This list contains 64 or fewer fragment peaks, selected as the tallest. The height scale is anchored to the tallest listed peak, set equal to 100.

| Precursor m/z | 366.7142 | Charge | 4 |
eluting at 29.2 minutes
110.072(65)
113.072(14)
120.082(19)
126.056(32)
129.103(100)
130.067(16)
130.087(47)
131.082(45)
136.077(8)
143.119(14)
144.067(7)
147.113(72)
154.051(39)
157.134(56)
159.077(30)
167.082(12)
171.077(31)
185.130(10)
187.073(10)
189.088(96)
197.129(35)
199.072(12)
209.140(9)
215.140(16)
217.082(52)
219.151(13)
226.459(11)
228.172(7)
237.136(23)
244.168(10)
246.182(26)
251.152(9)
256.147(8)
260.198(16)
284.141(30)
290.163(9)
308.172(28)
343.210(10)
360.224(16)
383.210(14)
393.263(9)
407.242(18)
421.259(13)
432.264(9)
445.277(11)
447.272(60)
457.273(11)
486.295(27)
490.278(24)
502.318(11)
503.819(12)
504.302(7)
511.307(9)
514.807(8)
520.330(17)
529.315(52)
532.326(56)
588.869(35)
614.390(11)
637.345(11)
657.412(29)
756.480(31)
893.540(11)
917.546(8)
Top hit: ASELGLHVKPWVK (confidence 0.99)
Modifications: none; Monoisotopic mass: 1462.8296 Da; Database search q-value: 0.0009; Observed mass: 1462.828 Da; Order not fixed by the main ion series: A1-S2
Annotated peaks: 110.072 imm H | 129.103 y1-H2O | 130.087 y1-NH3 | 131.082 a2 | 147.113 y1 | 159.077 b2 | 228.172 y2-H2O | 246.182 y2 | 308.172 int. GLH | 383.210 int. PWV | 407.242 int. GLHV | 421.259 int. LGLH | 432.264 y3 | 447.272 y7++ | 503.819 y8++ | 511.307 y4-H2O | 529.315 y4 | 532.326 y9++ | 588.869 y10++ | 657.412 y5 | 756.480 y6 | 893.540 y7

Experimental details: Cleavage enzyme: trypsin. Ion dissociation was performed by HCD.